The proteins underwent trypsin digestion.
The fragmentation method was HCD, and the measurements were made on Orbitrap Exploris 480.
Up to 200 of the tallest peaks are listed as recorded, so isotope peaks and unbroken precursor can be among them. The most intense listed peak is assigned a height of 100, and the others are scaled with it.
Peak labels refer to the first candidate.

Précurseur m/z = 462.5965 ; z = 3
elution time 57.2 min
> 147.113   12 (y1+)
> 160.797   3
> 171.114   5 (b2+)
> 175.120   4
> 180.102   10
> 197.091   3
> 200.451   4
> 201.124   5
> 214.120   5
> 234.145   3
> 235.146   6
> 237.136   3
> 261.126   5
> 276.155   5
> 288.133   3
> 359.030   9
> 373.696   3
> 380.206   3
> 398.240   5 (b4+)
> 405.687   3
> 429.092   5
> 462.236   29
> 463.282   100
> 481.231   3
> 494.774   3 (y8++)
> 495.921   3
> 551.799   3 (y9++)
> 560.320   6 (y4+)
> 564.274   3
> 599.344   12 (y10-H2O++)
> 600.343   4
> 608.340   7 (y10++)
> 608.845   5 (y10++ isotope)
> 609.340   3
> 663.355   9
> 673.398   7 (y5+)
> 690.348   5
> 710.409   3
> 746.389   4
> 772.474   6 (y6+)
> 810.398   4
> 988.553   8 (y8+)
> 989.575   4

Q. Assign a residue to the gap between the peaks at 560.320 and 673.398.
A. Between the peaks lies a gap of 113.078, matching leucine or isoleucine (L/I), for which the residue mass is 113.084.

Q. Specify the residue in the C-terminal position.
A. K, lysine.

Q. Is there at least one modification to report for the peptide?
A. Modifications to report: none.

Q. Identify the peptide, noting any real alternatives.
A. AVLNSEVLEQRK [99%]

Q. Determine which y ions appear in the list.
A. y1, y4, y5, y6, y8, y9 and y10.

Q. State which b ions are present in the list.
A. b2 and b4.

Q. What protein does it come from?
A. Shootin-1 (Shtn1, Q8K2Q9), residues 187 to 198.

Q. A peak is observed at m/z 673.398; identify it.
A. The ion at m/z 673.398 is y5+, corresponding to the last 5 residues (LEQRK), charge 1+.